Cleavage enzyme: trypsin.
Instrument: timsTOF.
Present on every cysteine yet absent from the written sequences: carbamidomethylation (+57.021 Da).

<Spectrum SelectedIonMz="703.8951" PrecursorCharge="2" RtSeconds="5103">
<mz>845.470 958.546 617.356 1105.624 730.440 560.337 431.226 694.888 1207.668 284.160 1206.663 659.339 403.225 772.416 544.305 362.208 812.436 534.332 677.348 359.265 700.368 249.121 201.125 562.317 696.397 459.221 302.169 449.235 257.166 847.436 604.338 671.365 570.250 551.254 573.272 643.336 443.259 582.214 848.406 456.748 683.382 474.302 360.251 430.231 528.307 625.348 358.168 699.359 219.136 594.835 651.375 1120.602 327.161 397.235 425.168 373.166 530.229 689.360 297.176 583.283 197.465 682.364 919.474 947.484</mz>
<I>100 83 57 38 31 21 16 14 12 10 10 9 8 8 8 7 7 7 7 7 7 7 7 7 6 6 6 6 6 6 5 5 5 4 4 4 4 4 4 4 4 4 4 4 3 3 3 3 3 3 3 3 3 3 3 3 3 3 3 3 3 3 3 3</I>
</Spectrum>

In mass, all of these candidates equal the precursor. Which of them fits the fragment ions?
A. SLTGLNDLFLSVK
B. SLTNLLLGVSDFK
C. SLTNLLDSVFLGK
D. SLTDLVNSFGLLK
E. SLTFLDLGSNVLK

Answer: E, SLTFLDLGSNVLK. b and y ion matches: 4 for A, 4 for B, 4 for C, 4 for D and 13 for E.

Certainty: firm, 99%
Assignments:
201.125,b2
249.121,int. TF
284.160,b3-H2O
302.169,b3
358.168,int. GSNV
359.265,y3
362.208,int. LTF
373.166,int. DLGS
431.226,b4-H2O
449.235,b4
544.305,b5-H2O
560.337,y5
562.317,b5
594.835,y11-H2O 2+
617.356,y6
651.375,y12-H2O 2+
659.339,b6-H2O
677.348,b6
694.888,parent-H2O 2+
730.440,y7
772.416,b7-H2O
845.470,y8
847.436,b8
958.546,y9
1105.624,y10
1206.663,y11
1207.668,y11 isotope